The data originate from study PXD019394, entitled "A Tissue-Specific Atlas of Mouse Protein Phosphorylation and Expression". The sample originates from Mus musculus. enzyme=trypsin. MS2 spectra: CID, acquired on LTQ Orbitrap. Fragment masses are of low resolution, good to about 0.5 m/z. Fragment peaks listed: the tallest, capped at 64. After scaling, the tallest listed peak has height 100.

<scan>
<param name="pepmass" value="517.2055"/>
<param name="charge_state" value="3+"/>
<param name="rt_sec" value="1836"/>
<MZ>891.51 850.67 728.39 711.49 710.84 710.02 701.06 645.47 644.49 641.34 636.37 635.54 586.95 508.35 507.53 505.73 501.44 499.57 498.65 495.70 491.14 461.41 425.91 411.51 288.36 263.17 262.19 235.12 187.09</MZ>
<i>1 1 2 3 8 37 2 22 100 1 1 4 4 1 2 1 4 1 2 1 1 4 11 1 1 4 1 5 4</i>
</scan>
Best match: MMN(+0.98)GSHYSYSESR
Certainty: strong, 95%
PTMs: deamidation on N3 | Formula: C63H92N18O24S2 | Monoisotopic mass: 1548.5973 Da | Precursor mass error: -1.7 ppm | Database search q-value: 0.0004 | From protein: Parkinson disease protein 7 homolog (Park7, Q99LX0) | Protein positions: 133-145 | Organism: Mus musculus | Neutral mass: 1548.595 Da | Order taken from the database: G4-Y7, S8-R13
Ions assigned: 235.12 a2 | 263.17 b2 | 461.41 y4-17 | 586.95 y10^2+ | 635.54 y11-18^2+ | 644.49 y11^2+ | 701.06 y12-18^2+ | 710.02 y12^2+ | 711.49 y6-17 | 728.39 y6